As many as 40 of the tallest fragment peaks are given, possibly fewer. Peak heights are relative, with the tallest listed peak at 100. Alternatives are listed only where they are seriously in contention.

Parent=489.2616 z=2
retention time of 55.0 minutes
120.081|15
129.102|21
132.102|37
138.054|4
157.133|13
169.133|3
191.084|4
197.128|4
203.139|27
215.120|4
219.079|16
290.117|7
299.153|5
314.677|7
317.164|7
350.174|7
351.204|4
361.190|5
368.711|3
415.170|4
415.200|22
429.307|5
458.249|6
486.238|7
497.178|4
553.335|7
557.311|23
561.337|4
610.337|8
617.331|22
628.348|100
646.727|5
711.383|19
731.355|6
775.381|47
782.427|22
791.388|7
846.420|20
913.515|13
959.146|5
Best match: KTMPVAM(ox)AL
Chance of being right: 0.99
Chemical formula: C42H76N10O12S2
Calculated mass: 976.5086 Da
Share of listed intensity explained: 75%
Bonds covered: 5 of 8
Order taken from the database: K1-M3, P4-V5
Peak assignments:
b6 628.348
b7 775.381
y1 132.102
y2 203.139
b5 557.311
b8-NH3²⁺ 415.200
b8-CH4SO 782.427
y6 617.331
b8 846.420
b7-CH4SO 711.383
int AM(ox) 219.079
b6-H2O 610.337
y3 350.174
y6-CH4SO 553.335
int AM(ox)A 290.117
int PVAM(ox)A 486.238
b6²⁺ 314.677
b3 361.190
int AM(ox)-CO 191.084
int PV 197.128
int PV-CO 169.133

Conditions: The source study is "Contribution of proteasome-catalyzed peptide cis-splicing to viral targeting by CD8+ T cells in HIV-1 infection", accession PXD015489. Organism(s): Homo sapiens. Sample details: strain: CD4.221 HLA-C*03:03 transfectant; material: B cell line cells; treatment: HIV-1 NL4-3 infection; extract: HLA class I-bound peptides (W6/32 immunoprecipitation). Take into account that no protease digestion was applied to these peptides. Acquisition was done on Orbitrap Fusion Lumos.